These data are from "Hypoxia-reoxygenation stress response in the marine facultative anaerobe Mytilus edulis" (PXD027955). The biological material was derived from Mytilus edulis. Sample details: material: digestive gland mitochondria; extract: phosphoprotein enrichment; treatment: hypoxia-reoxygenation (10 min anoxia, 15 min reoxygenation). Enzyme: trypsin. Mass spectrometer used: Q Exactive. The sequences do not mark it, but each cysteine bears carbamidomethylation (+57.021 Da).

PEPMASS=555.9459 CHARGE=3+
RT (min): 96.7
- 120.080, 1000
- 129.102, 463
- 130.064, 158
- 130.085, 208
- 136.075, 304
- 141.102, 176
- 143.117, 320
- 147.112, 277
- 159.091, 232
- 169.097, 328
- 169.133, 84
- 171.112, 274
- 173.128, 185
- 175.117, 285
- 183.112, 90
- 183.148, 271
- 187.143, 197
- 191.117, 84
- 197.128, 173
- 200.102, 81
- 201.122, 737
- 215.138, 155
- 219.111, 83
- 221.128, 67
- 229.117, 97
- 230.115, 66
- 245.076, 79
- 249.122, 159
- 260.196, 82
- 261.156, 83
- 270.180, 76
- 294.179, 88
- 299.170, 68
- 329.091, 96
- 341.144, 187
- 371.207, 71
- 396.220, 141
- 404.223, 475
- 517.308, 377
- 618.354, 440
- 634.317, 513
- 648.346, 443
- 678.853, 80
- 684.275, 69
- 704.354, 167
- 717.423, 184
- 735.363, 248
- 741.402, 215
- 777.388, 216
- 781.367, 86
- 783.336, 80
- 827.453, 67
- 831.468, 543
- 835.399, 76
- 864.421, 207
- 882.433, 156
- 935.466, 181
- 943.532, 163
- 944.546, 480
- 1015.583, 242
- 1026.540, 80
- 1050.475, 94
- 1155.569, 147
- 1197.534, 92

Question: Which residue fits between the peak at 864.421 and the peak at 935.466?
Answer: The gap is 71.045, which matches alanine (A), residue mass 71.037.

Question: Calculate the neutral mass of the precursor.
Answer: 1664.816 Da, obtained as 3 × (m/z − 1.00728).

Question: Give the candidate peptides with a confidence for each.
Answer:
1. AVVAQFDASEMITQR (0.99)

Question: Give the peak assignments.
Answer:
mz,ion
120.080,immonium F
143.117,a2
171.112,b2
175.117,y1
270.180,b3
299.170,VAQ internal
404.223,y3
517.308,y4
648.346,y5
777.388,y6
864.421,y7
935.466,y8
1050.475,y9

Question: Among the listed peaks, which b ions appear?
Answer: b2 and b3.